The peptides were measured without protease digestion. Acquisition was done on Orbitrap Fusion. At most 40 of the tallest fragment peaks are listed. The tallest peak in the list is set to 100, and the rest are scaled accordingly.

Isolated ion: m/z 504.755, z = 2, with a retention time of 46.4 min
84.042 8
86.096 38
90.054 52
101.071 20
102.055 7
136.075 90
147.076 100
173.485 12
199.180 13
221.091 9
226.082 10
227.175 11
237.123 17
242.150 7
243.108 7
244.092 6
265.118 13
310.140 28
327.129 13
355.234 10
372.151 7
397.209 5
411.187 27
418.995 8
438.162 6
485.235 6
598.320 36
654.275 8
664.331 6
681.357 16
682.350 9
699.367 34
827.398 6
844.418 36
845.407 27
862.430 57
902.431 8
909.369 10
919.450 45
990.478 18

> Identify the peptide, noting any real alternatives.
1) ILQNETYGA: firm, 99%

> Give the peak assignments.
86.096: immonium L/I
90.054: y1
101.071: immonium Q
102.055: immonium E
136.075: immonium Y
147.076: y2
199.180: a2
221.091: YG internal
226.082: NE-H2O internal
227.175: b2
237.123: TY-CO internal
242.150: LQ internal
243.108: QN internal
244.092: NE internal
265.118: TY internal
310.140: y3
355.234: b3
372.151: QNE internal
411.187: y4
485.235: LQNE internal
598.320: b5
654.275: y6
681.357: b6-H2O
699.367: b6
844.418: b7-H2O
845.407: b7-NH3
862.430: b7
902.431: b8-NH3
919.450: b8

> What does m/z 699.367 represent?
It is b6 at m/z 699.367: the first 6 residues (ILQNET), charge 1+.